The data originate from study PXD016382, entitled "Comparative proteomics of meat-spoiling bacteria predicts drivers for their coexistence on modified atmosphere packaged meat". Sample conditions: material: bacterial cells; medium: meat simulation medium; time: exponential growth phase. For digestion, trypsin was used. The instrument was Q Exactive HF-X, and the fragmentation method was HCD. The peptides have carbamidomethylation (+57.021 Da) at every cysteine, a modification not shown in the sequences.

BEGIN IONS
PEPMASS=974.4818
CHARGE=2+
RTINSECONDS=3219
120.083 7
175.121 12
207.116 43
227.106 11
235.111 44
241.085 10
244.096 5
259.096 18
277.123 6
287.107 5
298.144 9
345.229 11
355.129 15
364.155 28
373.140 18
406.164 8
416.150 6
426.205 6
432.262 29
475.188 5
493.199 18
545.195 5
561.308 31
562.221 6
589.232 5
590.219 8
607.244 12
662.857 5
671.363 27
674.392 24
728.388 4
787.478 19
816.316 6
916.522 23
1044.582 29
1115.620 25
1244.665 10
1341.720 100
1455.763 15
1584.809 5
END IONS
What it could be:
  SFEENPEAQELLESGIR	firm, 99%
Modified residues: none
Calculated monoisotopic mass: 1946.9222 Da
Share of listed intensity explained: 96%
Cleavages seen: 14 of 16
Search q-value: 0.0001
Measured neutral mass: 1946.949 Da
Assigned peaks: 120.083 [immonium F], 175.121 [y1], 207.116 [a2], 227.106 [int. PE], 235.111 [b2], 241.085 [int. EE-18], 244.096 [int. EN], 259.096 [int. EE], 277.123 [int. FE], 298.144 [int. PEA], 345.229 [y3], 355.129 [int. EEN-18], 364.155 [b3], 373.140 [int. EEN], 406.164 [int. FEE], 426.205 [int. PEAQ], 432.262 [y4], 475.188 [b4-18], 493.199 [b4], 561.308 [y5], 589.232 [b5-18], 590.219 [b5-17], 607.244 [b5], 671.363 [y12^2+], 674.392 [y6], 728.388 [y13^2+], 787.478 [y7], 816.316 [b7-17], 916.522 [y8], 1044.582 [y9], 1115.620 [y10], 1244.665 [y11], 1341.720 [y12], 1455.763 [y13], 1584.809 [y14]